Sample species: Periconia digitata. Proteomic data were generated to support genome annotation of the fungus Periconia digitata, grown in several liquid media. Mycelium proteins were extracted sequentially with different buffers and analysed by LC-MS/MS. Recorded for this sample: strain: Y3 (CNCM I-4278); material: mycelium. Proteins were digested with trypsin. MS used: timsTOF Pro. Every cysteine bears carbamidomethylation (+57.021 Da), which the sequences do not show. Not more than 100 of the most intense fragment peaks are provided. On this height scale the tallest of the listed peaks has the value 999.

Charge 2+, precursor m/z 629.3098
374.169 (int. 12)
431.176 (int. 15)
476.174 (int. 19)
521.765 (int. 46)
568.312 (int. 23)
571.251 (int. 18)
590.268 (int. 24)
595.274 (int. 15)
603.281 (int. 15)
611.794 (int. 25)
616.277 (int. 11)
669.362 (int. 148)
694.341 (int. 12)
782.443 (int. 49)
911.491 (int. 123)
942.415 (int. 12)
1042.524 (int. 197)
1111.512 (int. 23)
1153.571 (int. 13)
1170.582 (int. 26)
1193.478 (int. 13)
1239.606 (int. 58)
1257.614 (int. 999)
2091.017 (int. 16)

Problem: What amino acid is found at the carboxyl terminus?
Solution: Residue: lysine (K).

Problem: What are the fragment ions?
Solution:
374.169  MEI internal
476.174  b4
521.765  y9(2+)
568.312  y5
571.251  b5-H2O
669.362  y6
782.443  y7
911.491  y8
1042.524  y9
1111.512  b10
1170.582  y10
1257.614  p

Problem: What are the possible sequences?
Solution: SQMEITNHVAK
Reliability: near certain

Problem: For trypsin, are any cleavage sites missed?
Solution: None.